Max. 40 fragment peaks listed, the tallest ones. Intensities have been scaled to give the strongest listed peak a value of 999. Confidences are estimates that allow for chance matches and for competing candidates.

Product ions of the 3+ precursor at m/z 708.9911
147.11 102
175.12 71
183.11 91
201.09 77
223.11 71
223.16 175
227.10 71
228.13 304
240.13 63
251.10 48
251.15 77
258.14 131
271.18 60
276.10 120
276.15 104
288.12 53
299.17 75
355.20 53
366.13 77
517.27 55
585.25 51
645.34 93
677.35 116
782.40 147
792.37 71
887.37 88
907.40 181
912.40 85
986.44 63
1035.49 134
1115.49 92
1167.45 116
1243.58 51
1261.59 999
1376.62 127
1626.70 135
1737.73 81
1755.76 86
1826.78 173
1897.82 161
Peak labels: 147.11: y1 | 201.09: internal AE | 223.11: internal SY-CO | 227.10: internal PE | 228.13: b3 | 251.10: internal SY | 258.14: y2-H2O | 271.18: a4 | 276.15: y2 | 288.12: internal AES | 299.17: b4 | 355.20: internal PEK | 366.13: internal SYD | 585.25: internal PEKDD | 677.35: y6 | 792.37: y7 | 907.40: y8 | 1035.49: y9 | 1243.58: y11-H2O | 1261.59: y11 | 1376.62: y12 | 1626.70: y14 | 1737.73: y15-H2O | 1755.76: y15 | 1826.78: y16 | 1897.82: y17
Interpretation: AGVAAESYDPEKDDTSNVEK (very high, 99%)
Formula: C88H137N23O38
Precursor mass error: +0.9 ppm
Intensity explained: 73%
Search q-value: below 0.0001
Order not fixed by the main ion series: A1-V3, S7-Y8, P10-E11, T15-V18

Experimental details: Sampled organism(s): Schistosoma mansoni. Conditions of this sample: material: male posterior third (back end); time: adult, 45 days after mouse infection; sex: male. Digest: trypsin.